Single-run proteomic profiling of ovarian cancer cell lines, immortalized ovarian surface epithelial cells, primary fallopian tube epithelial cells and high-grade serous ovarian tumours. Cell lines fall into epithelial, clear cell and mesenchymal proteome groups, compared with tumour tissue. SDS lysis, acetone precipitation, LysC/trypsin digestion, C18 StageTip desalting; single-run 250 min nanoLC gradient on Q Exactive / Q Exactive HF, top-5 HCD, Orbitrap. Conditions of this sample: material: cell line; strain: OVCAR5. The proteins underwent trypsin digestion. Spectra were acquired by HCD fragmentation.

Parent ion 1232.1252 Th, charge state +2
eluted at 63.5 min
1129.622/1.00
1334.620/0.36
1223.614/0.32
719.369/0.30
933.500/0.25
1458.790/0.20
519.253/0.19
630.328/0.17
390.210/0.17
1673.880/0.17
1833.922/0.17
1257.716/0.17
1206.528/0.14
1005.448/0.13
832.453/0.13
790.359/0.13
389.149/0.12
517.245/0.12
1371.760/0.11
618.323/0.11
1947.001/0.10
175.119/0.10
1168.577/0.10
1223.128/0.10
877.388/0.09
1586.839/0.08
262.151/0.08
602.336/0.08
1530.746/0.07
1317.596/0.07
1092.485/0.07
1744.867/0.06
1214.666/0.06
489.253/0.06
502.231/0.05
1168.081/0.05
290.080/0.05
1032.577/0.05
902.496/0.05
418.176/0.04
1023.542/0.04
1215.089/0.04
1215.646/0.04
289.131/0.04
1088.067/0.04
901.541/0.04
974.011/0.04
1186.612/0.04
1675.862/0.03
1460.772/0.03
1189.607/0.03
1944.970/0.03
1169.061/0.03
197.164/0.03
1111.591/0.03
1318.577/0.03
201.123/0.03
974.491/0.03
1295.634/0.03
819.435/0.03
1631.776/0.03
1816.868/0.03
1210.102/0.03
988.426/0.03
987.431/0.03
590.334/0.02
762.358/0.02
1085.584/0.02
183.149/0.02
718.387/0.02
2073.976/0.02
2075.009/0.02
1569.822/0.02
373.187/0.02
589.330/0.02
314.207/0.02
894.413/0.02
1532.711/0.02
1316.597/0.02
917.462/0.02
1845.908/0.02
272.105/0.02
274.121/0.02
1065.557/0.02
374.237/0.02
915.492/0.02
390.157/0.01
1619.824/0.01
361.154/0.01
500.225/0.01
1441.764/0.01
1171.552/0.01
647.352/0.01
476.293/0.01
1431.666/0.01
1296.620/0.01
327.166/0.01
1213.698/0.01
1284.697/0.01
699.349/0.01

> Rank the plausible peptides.
KC[+57.0215]EVLC[+57.0215]SQSNKPVTLTVEQSR (99%)

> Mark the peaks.
m/z 175.119: y1
m/z 201.123: int. VT
m/z 262.151: y2
m/z 272.105: b2-NH3
m/z 274.121: int. LC[+57.0215]
m/z 289.131: b2
m/z 290.080: int. C[+57.0215]E
m/z 314.207: int. VTL
m/z 361.154: int. LC[+57.0215]S
m/z 373.187: y3-NH3
m/z 389.149: int. C[+57.0215]EV
m/z 390.210: y3
m/z 418.176: b3
m/z 489.253: a4
m/z 502.231: y4-NH3
m/z 517.245: b4
m/z 519.253: y4
m/z 602.336: a5
m/z 618.323: y5
m/z 630.328: b5
m/z 719.369: y6
m/z 790.359: b6
m/z 832.453: y7
m/z 877.388: b7
m/z 915.492: y8-H2O
m/z 917.462: y16++
m/z 933.500: y8
m/z 974.011: y17++
m/z 987.431: b8-H2O
m/z 988.426: b8-NH3
m/z 1005.448: b8
m/z 1023.542: y18++
m/z 1032.577: y9
m/z 1088.067: y19++
m/z 1092.485: b9
m/z 1129.622: y10
m/z 1168.081: y20++
m/z 1168.577: y20++ isotope
m/z 1206.528: b10
m/z 1223.128: prec-H2O++
m/z 1223.614: prec-NH3++
m/z 1257.716: y11
m/z 1316.597: b11-H2O
m/z 1317.596: b11-NH3
m/z 1334.620: b11
m/z 1371.760: y12
m/z 1431.666: b12
m/z 1441.764: y13-NH3
m/z 1458.790: y13
m/z 1530.746: b13
m/z 1569.822: y14-NH3
m/z 1586.839: y14
m/z 1631.776: b14
m/z 1673.880: y15
m/z 1744.867: b15
m/z 1816.868: y16-NH3
m/z 1833.922: y16
m/z 1845.908: b16
m/z 1944.970: b17
m/z 1947.001: y17

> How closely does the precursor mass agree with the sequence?
Since the calculated m/z is 1232.1201, the error works out to +4.1 ppm.